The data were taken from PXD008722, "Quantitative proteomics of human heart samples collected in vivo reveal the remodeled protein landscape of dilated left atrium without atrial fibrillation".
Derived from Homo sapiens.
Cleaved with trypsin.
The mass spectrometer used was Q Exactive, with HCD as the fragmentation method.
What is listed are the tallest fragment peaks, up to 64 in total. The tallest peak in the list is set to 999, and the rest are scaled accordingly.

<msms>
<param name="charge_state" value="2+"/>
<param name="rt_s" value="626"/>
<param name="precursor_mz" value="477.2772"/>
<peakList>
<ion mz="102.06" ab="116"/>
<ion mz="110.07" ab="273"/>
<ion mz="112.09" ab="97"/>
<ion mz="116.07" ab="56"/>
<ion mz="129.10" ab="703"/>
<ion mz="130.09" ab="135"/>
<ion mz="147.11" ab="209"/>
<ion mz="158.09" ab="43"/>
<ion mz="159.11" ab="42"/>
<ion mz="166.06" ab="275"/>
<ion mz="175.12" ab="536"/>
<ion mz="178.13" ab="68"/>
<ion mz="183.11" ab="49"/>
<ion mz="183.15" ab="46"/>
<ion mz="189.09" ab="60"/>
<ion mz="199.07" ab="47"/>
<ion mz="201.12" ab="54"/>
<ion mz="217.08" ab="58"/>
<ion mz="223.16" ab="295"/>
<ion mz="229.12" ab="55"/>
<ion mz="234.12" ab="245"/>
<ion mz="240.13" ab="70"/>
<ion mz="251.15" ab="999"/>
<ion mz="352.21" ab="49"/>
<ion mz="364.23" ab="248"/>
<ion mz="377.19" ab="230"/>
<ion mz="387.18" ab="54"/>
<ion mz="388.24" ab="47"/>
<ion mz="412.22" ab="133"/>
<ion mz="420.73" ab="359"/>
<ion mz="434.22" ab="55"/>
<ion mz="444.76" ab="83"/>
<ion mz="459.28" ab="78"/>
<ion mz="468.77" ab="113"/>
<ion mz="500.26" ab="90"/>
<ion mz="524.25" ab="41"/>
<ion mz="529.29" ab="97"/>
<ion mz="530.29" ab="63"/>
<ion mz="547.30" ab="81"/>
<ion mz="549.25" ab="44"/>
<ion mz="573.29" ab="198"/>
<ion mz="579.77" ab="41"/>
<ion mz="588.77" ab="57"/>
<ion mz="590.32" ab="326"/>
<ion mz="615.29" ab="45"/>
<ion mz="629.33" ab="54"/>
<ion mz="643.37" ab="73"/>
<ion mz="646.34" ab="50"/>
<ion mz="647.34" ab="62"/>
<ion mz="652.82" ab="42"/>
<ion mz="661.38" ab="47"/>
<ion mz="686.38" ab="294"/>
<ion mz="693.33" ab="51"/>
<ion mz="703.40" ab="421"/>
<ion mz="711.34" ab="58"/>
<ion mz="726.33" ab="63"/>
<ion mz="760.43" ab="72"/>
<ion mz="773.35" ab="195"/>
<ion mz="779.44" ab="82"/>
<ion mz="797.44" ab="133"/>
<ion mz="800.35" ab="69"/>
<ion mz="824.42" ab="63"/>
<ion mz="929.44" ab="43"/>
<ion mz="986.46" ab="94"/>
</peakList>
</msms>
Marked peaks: 175.12 y1, 388.24 y3, 459.28 y4, 590.32 y5, 703.40 y6, 352.21 y6(2+), 420.73 y7(2+), 251.15 b2, 364.23 b3, 779.44 b7, 158.09 y1-NH3, 573.29 y5-NH3, 686.38 y6-NH3, 412.22 y7-NH3(2+), 223.16 a2, 468.77 precursor-NH3(2+), 110.07 H immonium, 112.09 R-NH3 immonium
Putative IDs:
1. LHIMAGRR: 0.99
Elemental formula: C40H72N16O9S
Precursor error: +1.0 ppm
Explained intensity: 51%
Bond coverage: 6 of 7
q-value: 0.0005
Protein match: Hemopexin (HPX, P02790)
Location: 372-379
Order not fixed by the main ion series: G6-R7